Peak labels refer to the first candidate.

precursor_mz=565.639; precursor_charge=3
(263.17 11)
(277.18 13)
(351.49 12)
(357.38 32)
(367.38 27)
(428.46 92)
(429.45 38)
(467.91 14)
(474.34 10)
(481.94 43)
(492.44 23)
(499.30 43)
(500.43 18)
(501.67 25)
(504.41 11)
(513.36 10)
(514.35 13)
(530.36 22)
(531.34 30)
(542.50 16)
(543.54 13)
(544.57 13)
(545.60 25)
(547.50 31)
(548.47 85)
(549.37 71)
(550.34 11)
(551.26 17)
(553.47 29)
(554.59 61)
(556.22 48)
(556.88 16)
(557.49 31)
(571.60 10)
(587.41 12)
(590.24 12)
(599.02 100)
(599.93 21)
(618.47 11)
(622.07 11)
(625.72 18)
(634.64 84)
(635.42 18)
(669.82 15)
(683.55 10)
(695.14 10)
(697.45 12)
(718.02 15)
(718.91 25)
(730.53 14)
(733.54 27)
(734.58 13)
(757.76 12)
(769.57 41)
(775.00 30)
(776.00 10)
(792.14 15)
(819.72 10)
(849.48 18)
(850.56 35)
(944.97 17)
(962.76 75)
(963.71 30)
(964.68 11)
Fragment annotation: y3 at 357.38, y4 at 428.46, y5 at 499.30, y7 at 733.54, b5 at 474.34, b6 at 587.41, b8 at 849.48, b9 at 962.76, b11(2+) at 599.02, b12(2+) at 634.64, b15(2+) at 775.00, y6-NH3 at 553.47, b10-H2O(2+) or y10(2+) at 554.59, y5 iso1 at 500.43, b9 iso1 at 963.71
Top candidate: SALSDIFDLYAAAPIK
Conf.: near certain
Modified residues: none | Formula: C79H123N17O24 | Calculated mass: 1693.8927 Da | Backbone bonds with an ion: 8 of 15 | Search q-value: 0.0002 | Residues whose order the peaks leave open: S1-D5, F7-D8, Y10-A11, P14-I15

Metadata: Sample origin: Selaginella moellendorffii. Sample details: run type: fraction series; material: green tissue; extract: native protein extract, size exclusion chromatography; fraction: SEC fraction 05. Peptides were generated by digestion with trypsin. MS used: Orbitrap Fusion Lumos. Fragment tolerance: 0.5 m/z.